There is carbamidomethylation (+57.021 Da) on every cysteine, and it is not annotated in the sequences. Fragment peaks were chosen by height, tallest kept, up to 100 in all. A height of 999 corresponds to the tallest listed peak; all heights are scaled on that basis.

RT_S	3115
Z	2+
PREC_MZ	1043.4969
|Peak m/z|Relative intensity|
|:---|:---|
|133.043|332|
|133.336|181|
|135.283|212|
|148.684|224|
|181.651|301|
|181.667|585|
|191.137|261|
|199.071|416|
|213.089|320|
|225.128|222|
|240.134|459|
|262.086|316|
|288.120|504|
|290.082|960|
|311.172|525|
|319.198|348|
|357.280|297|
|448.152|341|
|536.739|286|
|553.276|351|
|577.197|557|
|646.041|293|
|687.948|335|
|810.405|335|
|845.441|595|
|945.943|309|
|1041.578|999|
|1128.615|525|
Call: CETGEPAAAASPVGGGANVATAK, 90%
Precursor error: -0.2 ppm; Explained intensity: 57%; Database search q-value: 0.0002; Measured neutral mass: 2084.979 Da
Fragment assignments: a1 (133.043); int PAA (240.134); a2 (262.086); int ETG (288.120); b2 (290.082); int PAAA (311.172); y3 (319.198); b4 (448.152); b5 (577.197); y10 (845.441); y12 (1041.578); y13 (1128.615)

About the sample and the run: Sample: Mycobacterium tuberculosis H37Rv. Digestion of the proteins employed trypsin. Acquisition was done on Orbitrap Eclipse.